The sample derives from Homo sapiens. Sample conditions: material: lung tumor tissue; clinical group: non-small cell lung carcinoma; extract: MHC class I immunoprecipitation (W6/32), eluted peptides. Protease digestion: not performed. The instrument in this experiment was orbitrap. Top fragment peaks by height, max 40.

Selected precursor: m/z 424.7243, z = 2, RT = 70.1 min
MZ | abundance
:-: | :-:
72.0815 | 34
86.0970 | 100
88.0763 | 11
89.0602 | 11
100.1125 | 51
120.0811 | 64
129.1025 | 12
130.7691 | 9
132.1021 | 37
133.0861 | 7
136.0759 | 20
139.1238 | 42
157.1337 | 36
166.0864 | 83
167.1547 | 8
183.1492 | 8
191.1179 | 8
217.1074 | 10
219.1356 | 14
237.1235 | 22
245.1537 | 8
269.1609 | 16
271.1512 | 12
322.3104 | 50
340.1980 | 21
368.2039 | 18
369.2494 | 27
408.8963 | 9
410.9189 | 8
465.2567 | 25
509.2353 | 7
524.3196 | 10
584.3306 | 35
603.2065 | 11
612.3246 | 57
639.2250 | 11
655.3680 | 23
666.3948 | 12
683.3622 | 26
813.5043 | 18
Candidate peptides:
* RGGPPFAF	confident, 99%
PTMs: none; Molecular formula: C41H57N11O9; Bond coverage: 5 of 7; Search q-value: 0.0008; Organism: Homo sapiens; Precursor neutral mass: 847.434 Da
Labelled peaks: 120.0811 = immonium F; 166.0864 = y1; 237.1235 = y2; 271.1512 = b3; 368.2039 = b4; 465.2567 = b5; 584.3306 = a6; 612.3246 = b6; 655.3680 = a7; 683.3622 = b7